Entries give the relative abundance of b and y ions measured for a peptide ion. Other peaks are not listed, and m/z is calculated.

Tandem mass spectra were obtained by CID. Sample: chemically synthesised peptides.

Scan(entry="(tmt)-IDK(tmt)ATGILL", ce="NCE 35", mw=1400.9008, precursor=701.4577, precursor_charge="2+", mz=np.array([343.254,443.792,458.281,494.316,522.826,579.368,587.376,635.910,815.539,886.576,944.634,987.624,1044.645,1059.661,1157.729]), intensity=np.array([4,5,20,9,34,100,2,99,1,3,18,1,2,5,3]), assignment=["b1","b4^2","b2","b5^2","b6^2","b7^2","y6","b8^2","b3","b4","y7","b5","b6","y8","b7"])

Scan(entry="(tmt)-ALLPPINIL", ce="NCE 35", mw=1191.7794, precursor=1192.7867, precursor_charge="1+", mz=np.array([414.291,527.375,569.366,624.428,666.419,779.503,834.565,892.587,948.608,1061.692]), intensity=np.array([10,48,2,4,100,8,17,2,23,44]), assignment=["b2","b3","y5","b4","y6","y7","b6","y8","b7","b8"])

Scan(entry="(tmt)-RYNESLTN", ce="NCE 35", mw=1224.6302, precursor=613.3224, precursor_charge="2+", mz=np.array([234.108,347.193,386.271,396.714,434.225,440.230,496.772,547.296,549.335,563.267,663.378,677.310,792.420,840.373,879.452,992.536,1093.584]), intensity=np.array([8,2,10,27,1,24,53,100,10,3,5,2,9,2,10,33,9]), assignment=["y2","y3","b1","b4^2","y4","b5^2","b6^2","b7^2","b2","y5","b3","y6","b4","y7","b5","b6","b7"])

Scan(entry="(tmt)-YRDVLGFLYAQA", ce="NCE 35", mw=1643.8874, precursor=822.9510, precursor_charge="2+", mz=np.array([289.151,393.234,452.214,540.806,549.335,565.298,597.348,626.838,664.362,678.879,712.366,714.398,763.430,769.388,778.427,876.514,933.536,981.540,1080.604,1193.688,1252.668,1356.751,1427.788]), intensity=np.array([2,1,2,11,2,1,31,2,29,54,2,57,9,7,100,10,4,4,10,12,1,7,10]), assignment=["y3","b1","y4","b7^2","b2","y5","b8^2","y11^2","b3","b9^2","y6","b10^2","b4","y7","b11^2","b5","b6","y9","b7","b8","y11","b9","b10"])

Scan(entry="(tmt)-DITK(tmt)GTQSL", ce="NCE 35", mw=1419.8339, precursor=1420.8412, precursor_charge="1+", mz=np.array([458.281,559.329,862.520,916.587,963.567,973.608,1074.656,1076.651,1202.714,1289.747]), intensity=np.array([2,3,23,47,28,21,26,100,67,44]), assignment=["b2","b3","y6","b4","y7","b5","b6","y8","b7","b8"])

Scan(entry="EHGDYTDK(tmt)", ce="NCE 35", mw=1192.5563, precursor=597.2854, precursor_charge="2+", mz=np.array([220.082,267.109,301.614,324.130,352.138,376.276,378.210,435.724,439.157,464.235,491.303,532.764,592.350,602.221,703.268,755.414,818.295,870.441,927.462]), intensity=np.array([3,16,10,6,3,71,13,3,19,6,65,35,45,3,13,39,13,16,100]), assignment=["b4^2","b2","b5^2","b3","b6^2","y1","y4^2","y5^2","b4","y6^2","y2","y7^2","y3","b5","b6","y4","b7","y5","y6"])

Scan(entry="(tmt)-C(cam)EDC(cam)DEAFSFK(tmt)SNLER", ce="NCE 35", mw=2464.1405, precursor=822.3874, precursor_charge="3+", mz=np.array([390.201,488.293,519.243,531.289,561.827,605.343,618.321,634.270,678.877,714.396,778.917,794.301,836.431,909.328,916.446,924.421,967.937,973.959,975.578,1024.958,1038.371,1081.500,1109.408,1122.647,1146.022,1209.679,1256.476,1356.747]), intensity=np.array([7,5,10,2,5,7,17,46,12,37,100,46,2,59,63,20,5,7,7,10,32,10,22,7,37,10,5,2]), assignment=["b1","y6^2","b2","y4","y7^2","y8^2","y5","b3","y9^2","y10^2","y11^2","b4","y12^2","b5","y13^2","b11^2","b12^2","y14^2","y6","b13^2","b6","b14^2","b7","y7","b15^2","y8","b8","y9"])

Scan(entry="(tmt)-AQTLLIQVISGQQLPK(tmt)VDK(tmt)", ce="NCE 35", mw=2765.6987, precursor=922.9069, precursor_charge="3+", mz=np.array([301.207,376.276,429.266,474.318,491.303,522.845,530.314,579.387,590.371,643.398,707.445,735.956,756.482,779.472,836.014,869.566,885.548,947.629,949.577,997.624,1006.119,1044.682,1062.661,1089.175,1096.693,1119.203,1138.709,1157.766,1169.727,1196.222,1209.777,1233.757,1285.824,1296.809,1353.830,1413.883,1470.904,1481.889,1557.937,1609.948,1671.021,1723.031,1770.089]), intensity=np.array([3,39,9,5,10,25,15,14,6,43,4,21,75,29,14,49,15,4,9,40,21,100,15,6,36,8,12,22,9,64,23,7,6,17,1,2,7,5,12,4,4,9,2]), assignment=["b1","y1","b2","y4^2","y2","y5^2","b3","y6^2","y3","b4","y8^2","y9^2","b5","y10^2","y11^2","b6","y12^2","y4","y13^2","b7","y14^2","y5","y15^2","b16^2","b8","y16^2","b17^2","y6","y17^2","b18^2","b9","y18^2","y7","b10","b11","y8","y9","b12","y10","b13","y11","b14","y12"])

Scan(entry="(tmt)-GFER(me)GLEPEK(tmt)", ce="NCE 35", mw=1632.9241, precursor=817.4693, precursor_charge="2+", mz=np.array([287.192,376.276,434.260,505.318,516.787,536.322,563.303,565.314,600.843,602.371,629.835,674.377,731.414,733.419,790.441,844.498,901.519,903.525,1032.568,1071.636,1129.620,1258.663]), intensity=np.array([2,34,4,3,5,30,11,3,1,100,11,3,12,11,18,4,27,12,91,6,1,29]), assignment=["b1","y1","b2","y2","b7^2","y7^2","b3","b8^2","y8^2","y3","b9^2","y9^2","y4","b4","b5","y5","y6","b6","b7","y7","b8","b9"])